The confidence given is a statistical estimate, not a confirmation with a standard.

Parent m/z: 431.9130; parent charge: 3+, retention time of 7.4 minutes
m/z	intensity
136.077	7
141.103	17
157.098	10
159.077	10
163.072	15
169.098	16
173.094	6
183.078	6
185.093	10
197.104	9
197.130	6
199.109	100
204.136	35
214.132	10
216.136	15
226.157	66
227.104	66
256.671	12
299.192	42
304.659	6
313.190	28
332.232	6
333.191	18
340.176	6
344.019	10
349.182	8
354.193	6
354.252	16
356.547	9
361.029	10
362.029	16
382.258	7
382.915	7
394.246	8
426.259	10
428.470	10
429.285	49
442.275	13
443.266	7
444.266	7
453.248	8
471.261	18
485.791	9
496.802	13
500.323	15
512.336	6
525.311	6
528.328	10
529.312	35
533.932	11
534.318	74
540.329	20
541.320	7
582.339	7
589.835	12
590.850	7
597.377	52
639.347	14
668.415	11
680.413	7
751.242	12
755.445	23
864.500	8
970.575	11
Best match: PEPSKSAPAPKKG (99%)
Calculated mass: 1292.7089 Da
Matched intensity: 69%
Bonds covered: 10 of 12
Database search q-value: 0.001
Stretches of unproven order: P1-E2, K12-G13
Explained peaks: internal AP-CO 141.103 | internal PS-CO 157.098 | internal SA 159.077 | internal AP 169.098 | internal PS 185.093 | a2 199.109 | y2 204.136 | internal SK 216.136 | internal PK 226.157 | b2 227.104 | y6++ 299.192 | b6-H2O++ 304.659 | internal PSK 313.190 | y3 332.232 | b7-H2O++ 340.176 | b7++ 349.182 | internal PKK 354.252 | y11+++ 356.547 | internal PAPK 394.246 | y4 429.285 | y9++ 442.275 | internal PSKSA 471.261 | y10++ 485.791 | y5 500.323 | y11-H2O++ 525.311 | y11++ 534.318 | y12-H2O++ 589.835 | y6 597.377 | y7 668.415 | y8 755.445 | y10 970.575

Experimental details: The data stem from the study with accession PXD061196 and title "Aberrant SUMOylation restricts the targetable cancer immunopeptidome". This one is from Homo sapiens. The sample: strain: Karpas-1106P; material: cells (cell line); health: primary mediastinal large B-cell lymphoma; extract: HLA class-I bound peptides (W6/32 immunopurification). The peptides were not produced by a protease digestion step. The instrument was Q Exactive, and the fragmentation method was HCD.